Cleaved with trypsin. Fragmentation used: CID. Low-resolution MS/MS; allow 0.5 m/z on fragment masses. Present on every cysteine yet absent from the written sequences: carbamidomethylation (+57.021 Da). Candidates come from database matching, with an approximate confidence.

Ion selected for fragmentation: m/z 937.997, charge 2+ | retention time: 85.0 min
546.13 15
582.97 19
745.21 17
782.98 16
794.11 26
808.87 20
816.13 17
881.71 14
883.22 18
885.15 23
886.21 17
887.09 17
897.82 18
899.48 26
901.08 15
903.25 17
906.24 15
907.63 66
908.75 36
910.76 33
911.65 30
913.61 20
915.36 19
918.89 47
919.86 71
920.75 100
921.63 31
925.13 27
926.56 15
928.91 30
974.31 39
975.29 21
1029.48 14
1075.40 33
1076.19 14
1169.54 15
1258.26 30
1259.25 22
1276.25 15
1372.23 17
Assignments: y7 at 745.21 | y8 +A at 816.13 | y9 +A at 887.09 | y10 +S at 974.31 | b8 at 901.08 | b8-H2O at 883.22 | parent-H2O++ at 928.91 | y10 iso1 at 975.29
Call: ENLFIGNISAAAEVLEGK (fairly confident)
Elemental formula: C83H135N21O28
Calculated monoisotopic mass: 1873.9785 Da
Intensity explained: 16%
Bond coverage: 4 of 17
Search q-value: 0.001
Measured neutral mass: 1873.979 Da